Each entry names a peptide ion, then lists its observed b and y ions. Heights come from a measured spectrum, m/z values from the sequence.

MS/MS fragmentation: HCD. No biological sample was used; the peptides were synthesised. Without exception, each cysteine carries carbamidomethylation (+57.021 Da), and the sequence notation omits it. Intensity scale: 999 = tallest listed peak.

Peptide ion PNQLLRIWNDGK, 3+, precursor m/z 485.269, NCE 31
	147.113, Intensität 240 y1
	204.134, Intensität 529 y2
	212.103, Intensität 254 b2
	319.161, Intensität 63 y3
	340.162, Intensität 113 b3
	361.719, Intensität 78 b6++
	433.204, Intensität 92 y4
	444.738, Intensität 45 y7++
	453.246, Intensität 75 b4
	501.280, Intensität 153 y8++
	557.822, Intensität 188 y9++
	568.322, Intensität 71 b9++
	619.283, Intensität 62 y5
	621.851, Intensität 366 y10++
	625.836, Intensität 155 b10++
	654.346, Intensität 39 b11++
	678.873, Intensität 999 y11++
	835.515, Intensität 37 b7

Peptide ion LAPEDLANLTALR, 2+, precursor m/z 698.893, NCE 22
	175.119, Intensität 8 y1
	185.128, Intensität 18 b2
	282.181, Intensität 2 b3
	288.203, Intensität 6 y2
	359.240, Intensität 13 y3
	411.224, Intensität 3 b4
	460.288, Intensität 17 y4
	526.251, Intensität 8 b5
	573.372, Intensität 7 y5
	606.833, Intensität 999 y11++
	639.335, Intensität 12 b6
	642.351, Intensität 35 y12++
	687.415, Intensität 23 y6
	710.372, Intensität 8 b7
	758.452, Intensität 35 y7
	824.415, Intensität 2 b8
	871.536, Intensität 12 y8
	937.499, Intensität 4 b9
	986.563, Intensität 19 y9
	1038.547, Intensität 5 b10
	1115.605, Intensität 6 y10
	1212.658, Intensität 33 y11
	1222.668, Intensität 3 b12

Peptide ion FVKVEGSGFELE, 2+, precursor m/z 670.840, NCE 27
	148.060, Intensität 590 y1
	247.144, Intensität 194 b2
	261.145, Intensität 999 y2
	375.239, Intensität 59 b3
	390.187, Intensität 71 y3
	402.716, Intensität 22 b8++
	474.307, Intensität 121 b4
	476.250, Intensität 83 b9++
	537.255, Intensität 17 y4
	540.772, Intensität 304 b10++
	547.772, Intensität 20 y10++
	594.277, Intensität 11 y5
	597.306, Intensität 52 y11++
	597.314, Intensität 52 b11++
	603.350, Intensität 149 b5
	660.372, Intensität 33 b6
	681.309, Intensität 8 y6
	738.330, Intensität 50 y7
	747.404, Intensität 50 b7
	804.425, Intensität 113 b8
	867.373, Intensität 22 y8
	951.493, Intensität 145 b9
	966.441, Intensität 29 y9
	1080.536, Intensität 607 b10
	1094.536, Intensität 159 y10
	1193.605, Intensität 90 y11
	1193.620, Intensität 90 b11

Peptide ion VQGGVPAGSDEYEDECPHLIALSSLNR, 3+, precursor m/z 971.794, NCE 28
	175.119, Intensität 27 y1
	228.134, Intensität 239 b2
	285.156, Intensität 37 b3
	289.162, Intensität 10 y2
	342.177, Intensität 315 b4
	402.246, Intensität 7 y3
	441.246, Intensität 171 b5
	489.278, Intensität 22 y4
	538.298, Intensität 6 b6
	562.333, Intensität 6 y10++
	576.310, Intensität 62 y5
	609.336, Intensität 17 b7
	610.859, Intensität 16 y11++
	689.394, Intensität 40 y6
	690.874, Intensität 12 y12++
	755.396, Intensität 24 y13++
	760.431, Intensität 132 y7
	812.909, Intensität 13 y14++
	873.515, Intensität 87 y8
	877.431, Intensität 18 y15++
	958.962, Intensität 31 y16++
	986.599, Intensität 44 y9
	1023.483, Intensität 37 y17++
	1080.997, Intensität 21 y18++
	1123.658, Intensität 10 y10
	1153.024, Intensität 104 y20++
	1188.542, Intensität 49 y21++
	1220.711, Intensität 95 y11
	1237.069, Intensität 999 y22++
	1286.603, Intensität 12 y23++
	1315.114, Intensität 13 y24++
	1343.624, Intensität 112 y25++
	1380.742, Intensität 31 y12
	1509.784, Intensität 33 y13
	1624.811, Intensität 17 y14
	1753.854, Intensität 8 y15

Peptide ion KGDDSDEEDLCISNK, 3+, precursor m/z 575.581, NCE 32
	147.113, Intensität 121 y1
	261.156, Intensität 211 y2
	301.151, Intensität 42 b3
	311.155, Intensität 104 y5++
	348.188, Intensität 680 y3
	367.697, Intensität 83 y6++
	416.178, Intensität 105 b4
	438.665, Intensität 24 b8++
	461.272, Intensität 520 y4
	496.178, Intensität 50 b9++
	503.210, Intensität 102 b5
	552.720, Intensität 13 b10++
	618.237, Intensität 549 b6
	621.302, Intensität 999 y5
	734.387, Intensität 276 y6
	747.279, Intensität 509 b7
	849.413, Intensität 367 y7
	876.322, Intensität 237 b8
	978.456, Intensität 82 y8
	991.349, Intensität 874 b9
	1104.433, Intensität 171 b10
	1264.463, Intensität 45 b11

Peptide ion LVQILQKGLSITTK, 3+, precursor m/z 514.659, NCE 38
	147.113, Intensität 803 y1
	213.160, Intensität 412 b2
	248.160, Intensität 478 y2
	341.218, Intensität 419 b3
	349.208, Intensität 557 y3
	424.266, Intensität 121 y8++
	454.302, Intensität 56 b4
	462.292, Intensität 138 y4
	488.295, Intensität 78 y9++
	544.837, Intensität 245 y10++
	549.324, Intensität 430 y5
	601.379, Intensität 176 y11++
	662.408, Intensität 113 y6
	665.409, Intensität 180 y12++
	698.432, Intensität 50 b13++
	714.943, Intensität 105 y13++
	719.430, Intensität 999 y7
	847.525, Intensität 697 y8
	975.583, Intensität 265 y9
	1088.667, Intensität 411 y10
	1201.751, Intensität 50 y11

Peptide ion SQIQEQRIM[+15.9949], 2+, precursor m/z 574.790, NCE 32
	166.053, Intensität 97 y1
	216.098, Intensität 999 b2
	279.137, Intensität 53 y2
	329.182, Intensität 106 b3
	410.703, Intensität 13 y6++
	435.238, Intensität 107 y3
	435.725, Intensität 5 b7++
	457.241, Intensität 15 b4
	467.245, Intensität 22 y7++
	563.297, Intensität 241 y4
	586.283, Intensität 13 b5
	692.340, Intensität 407 y5
	820.398, Intensität 638 y6
	933.482, Intensität 506 y7
	983.527, Intensität 15 b8

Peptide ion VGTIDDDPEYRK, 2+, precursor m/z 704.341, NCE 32
	147.113, Intensität 40 y1
	157.097, Intensität 73 b2
	258.145, Intensität 252 b3
	303.214, Intensität 33 y2
	371.229, Intensität 9 b4
	461.717, Intensität 22 y7++
	466.277, Intensität 155 y3
	486.256, Intensität 30 b5
	519.230, Intensität 62 y8++
	575.772, Intensität 101 y9++
	595.320, Intensität 9 y4
	601.283, Intensität 24 b6
	626.296, Intensität 108 y10++
	631.288, Intensität 11 b11++
	654.807, Intensität 188 y11++
	692.373, Intensität 999 y5
	716.310, Intensität 48 b7
	807.400, Intensität 165 y6
	922.427, Intensität 187 y7
	1037.453, Intensität 593 y8
	1150.537, Intensität 146 y9
	1251.585, Intensität 30 y10
	1308.607, Intensität 61 y11

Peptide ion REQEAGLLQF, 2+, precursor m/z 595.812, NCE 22
	166.086, Intensität 115 y1
	286.151, Intensität 5 b2
	294.145, Intensität 361 y2
	336.159, Intensität 26 b6++
	392.701, Intensität 211 b7++
	407.229, Intensität 104 y3
	414.210, Intensität 19 b3
	449.243, Intensität 418 b8++
	513.272, Intensität 186 b9++
	520.313, Intensität 10 y4
	543.252, Intensität 44 b4
	577.334, Intensität 18 y5
	614.289, Intensität 93 b5
	648.372, Intensität 14 y6
	671.311, Intensität 156 b6
	777.414, Intensität 3 y7
	784.395, Intensität 999 b7
	897.479, Intensität 796 b8
	1025.537, Intensität 151 b9